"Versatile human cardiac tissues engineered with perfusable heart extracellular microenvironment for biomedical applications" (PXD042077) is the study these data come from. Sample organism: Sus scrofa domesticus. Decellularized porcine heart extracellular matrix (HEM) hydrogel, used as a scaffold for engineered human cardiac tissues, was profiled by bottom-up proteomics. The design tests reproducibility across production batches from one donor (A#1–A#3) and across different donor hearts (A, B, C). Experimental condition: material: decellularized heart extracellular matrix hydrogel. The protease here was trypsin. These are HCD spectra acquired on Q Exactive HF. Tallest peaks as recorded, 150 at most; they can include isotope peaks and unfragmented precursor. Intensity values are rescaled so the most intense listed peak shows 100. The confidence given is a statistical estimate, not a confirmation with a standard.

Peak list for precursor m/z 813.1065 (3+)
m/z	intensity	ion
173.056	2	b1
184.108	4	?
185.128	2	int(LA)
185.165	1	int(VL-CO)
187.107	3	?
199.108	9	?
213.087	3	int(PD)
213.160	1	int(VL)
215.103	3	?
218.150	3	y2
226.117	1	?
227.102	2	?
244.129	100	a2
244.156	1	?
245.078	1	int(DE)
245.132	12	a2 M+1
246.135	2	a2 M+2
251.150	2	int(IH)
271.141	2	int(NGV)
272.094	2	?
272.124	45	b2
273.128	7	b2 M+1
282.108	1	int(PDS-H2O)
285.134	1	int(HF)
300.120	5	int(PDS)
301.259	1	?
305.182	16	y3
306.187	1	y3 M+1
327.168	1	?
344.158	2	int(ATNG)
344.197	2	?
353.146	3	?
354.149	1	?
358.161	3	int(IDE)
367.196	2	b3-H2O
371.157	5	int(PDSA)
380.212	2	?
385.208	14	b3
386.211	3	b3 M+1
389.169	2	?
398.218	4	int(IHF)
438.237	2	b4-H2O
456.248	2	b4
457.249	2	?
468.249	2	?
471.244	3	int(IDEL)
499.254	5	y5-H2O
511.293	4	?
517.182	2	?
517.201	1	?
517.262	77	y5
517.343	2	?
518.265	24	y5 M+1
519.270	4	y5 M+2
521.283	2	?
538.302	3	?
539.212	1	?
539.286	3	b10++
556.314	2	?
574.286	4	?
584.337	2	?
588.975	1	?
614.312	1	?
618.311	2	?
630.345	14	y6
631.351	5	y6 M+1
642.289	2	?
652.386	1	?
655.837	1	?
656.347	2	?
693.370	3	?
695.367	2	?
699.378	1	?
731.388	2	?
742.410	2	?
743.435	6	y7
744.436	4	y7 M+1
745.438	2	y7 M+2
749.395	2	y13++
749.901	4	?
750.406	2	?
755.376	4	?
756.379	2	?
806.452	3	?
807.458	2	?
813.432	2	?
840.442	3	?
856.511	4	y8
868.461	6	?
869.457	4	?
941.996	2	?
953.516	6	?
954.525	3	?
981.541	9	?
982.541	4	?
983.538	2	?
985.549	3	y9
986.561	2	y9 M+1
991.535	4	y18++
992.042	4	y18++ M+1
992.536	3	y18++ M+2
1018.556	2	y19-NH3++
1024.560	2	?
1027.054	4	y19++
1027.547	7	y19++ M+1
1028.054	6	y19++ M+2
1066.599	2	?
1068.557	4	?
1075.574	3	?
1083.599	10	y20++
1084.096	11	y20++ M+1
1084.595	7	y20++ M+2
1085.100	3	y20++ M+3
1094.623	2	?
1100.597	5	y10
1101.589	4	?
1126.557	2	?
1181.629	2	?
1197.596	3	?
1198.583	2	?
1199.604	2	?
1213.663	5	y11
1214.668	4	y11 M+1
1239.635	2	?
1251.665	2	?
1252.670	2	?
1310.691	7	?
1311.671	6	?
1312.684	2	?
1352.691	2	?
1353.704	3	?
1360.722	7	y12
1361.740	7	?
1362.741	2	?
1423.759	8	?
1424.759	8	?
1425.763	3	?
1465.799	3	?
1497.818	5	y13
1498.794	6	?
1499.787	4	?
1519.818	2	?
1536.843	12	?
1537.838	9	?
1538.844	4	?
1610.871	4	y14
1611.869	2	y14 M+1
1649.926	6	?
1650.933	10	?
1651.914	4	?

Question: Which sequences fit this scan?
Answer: (cam)-DVLATNGVIHFIDELLIPDSAK (0.85)

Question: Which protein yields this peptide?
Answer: Transforming growth factor-beta-induced protein ig-h3 (TGFBI, O11780), residues 356 to 377 (shared; other genes: 13).

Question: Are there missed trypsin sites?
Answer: No site was missed.

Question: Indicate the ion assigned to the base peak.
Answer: Assignment for m/z 244.129: a2, i.e. the first 2 residues (DV), charge 1+, minus CO.